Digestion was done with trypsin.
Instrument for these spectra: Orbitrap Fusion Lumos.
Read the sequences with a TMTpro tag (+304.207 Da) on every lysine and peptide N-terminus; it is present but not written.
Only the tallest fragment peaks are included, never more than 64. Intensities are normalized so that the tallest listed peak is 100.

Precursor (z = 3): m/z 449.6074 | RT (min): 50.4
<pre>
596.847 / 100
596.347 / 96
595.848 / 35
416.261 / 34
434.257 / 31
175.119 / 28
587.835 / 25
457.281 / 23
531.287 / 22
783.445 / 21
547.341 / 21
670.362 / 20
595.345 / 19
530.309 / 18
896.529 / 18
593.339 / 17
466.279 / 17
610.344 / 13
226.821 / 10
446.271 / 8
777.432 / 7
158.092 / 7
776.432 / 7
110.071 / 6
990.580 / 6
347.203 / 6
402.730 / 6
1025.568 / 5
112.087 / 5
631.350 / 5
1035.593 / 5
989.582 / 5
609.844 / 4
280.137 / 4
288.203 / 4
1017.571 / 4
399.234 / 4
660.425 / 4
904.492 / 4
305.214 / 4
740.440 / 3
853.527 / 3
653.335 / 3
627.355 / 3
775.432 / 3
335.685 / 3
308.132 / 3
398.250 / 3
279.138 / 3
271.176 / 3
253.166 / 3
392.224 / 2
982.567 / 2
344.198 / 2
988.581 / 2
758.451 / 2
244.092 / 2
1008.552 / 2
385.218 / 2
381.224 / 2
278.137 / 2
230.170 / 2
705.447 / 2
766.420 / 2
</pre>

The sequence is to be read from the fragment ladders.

With m/z 449.6074 and charge 3+, the precursor has a neutral mass of 1345.800 Da.

The y ions, taken from the C-terminus, build up from water plus a proton (19.018):
y1 175.119: +156.101 = R
y2 288.203: +113.084 = L/I
y3 416.261: +128.058 = Q
y4 531.287: +115.026 = D
From the final y ion to the whole peptide (MH+): 815.52 = a gap of unknown composition

b ladder from the N-terminus, baseline proton = 1.007:
b1 434.257: +433.250 = E with the terminal +304.21
b2 547.341: +113.084 = L/I
b3 660.425: +113.084 = L/I

The complement of y 531.287 lies 156.10 from b 660.425: R

The spectrum is assigned to EILRDQLR, calculated mass 1345.800 Da. The steps do not tell L from I, so the letters chosen there are not shown by the ladders.

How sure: 99%
Fragment annotation:
112.09	imm(R-NH3)
158.09	y1-NH3
175.12	y1
271.18	y2-NH3
288.20	y2
305.21	intact tag
335.69	y5-NH3²⁺
344.20	y5²⁺
385.22	internal LRD
392.22	y6-NH3²⁺
398.25	y3-H2O
399.23	y3-NH3
416.26	y3
434.26	b1
457.28	y7²⁺
466.28	b5²⁺
530.31	b6²⁺
531.29	y4
547.34	b2
660.43	b3
670.36	y5-NH3
783.45	y6-NH3
896.53	y7-NH3